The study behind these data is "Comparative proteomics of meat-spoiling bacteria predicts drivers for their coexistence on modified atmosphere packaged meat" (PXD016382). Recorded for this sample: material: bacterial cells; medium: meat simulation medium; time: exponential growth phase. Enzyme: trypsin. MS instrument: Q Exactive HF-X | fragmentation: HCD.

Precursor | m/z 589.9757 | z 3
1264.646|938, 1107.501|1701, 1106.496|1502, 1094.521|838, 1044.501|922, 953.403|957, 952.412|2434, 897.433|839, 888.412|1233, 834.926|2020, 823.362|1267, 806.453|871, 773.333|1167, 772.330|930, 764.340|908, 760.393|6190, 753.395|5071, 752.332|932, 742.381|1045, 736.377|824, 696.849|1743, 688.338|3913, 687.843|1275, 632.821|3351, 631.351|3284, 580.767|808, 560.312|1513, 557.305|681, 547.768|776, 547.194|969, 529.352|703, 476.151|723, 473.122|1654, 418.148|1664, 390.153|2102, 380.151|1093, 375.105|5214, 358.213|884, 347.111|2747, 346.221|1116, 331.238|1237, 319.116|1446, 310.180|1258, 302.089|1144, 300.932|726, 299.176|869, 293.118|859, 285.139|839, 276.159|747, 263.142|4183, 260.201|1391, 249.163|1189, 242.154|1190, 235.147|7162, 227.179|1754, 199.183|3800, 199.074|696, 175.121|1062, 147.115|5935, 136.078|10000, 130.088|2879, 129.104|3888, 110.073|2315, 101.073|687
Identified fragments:
y1	147.12
y2	276.16
y9	1094.52
y9++	547.77
y11++	632.82
y12++	696.85
y13++	753.40
y14++	834.93
b2	263.14
y1-H2O	129.10
y1-NH3	130.09
y12-H2O++	687.84
y12-NH3++	688.34
b3-H2O	358.21
a2	235.15
int LQ	242.15
int YE	293.12
int LQG	299.18
immonium Q	101.07
immonium H	110.07
immonium Y	136.08
Peptide call: VYLQGLSDKHSTYEK
Match confidence: high, 99%
PTMs: none | Elemental formula: C79H122N20O26 | Precursor mass error: +12.1 ppm | Bond coverage: 7 of 14 | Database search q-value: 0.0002 | Measured neutral mass: 1766.905 Da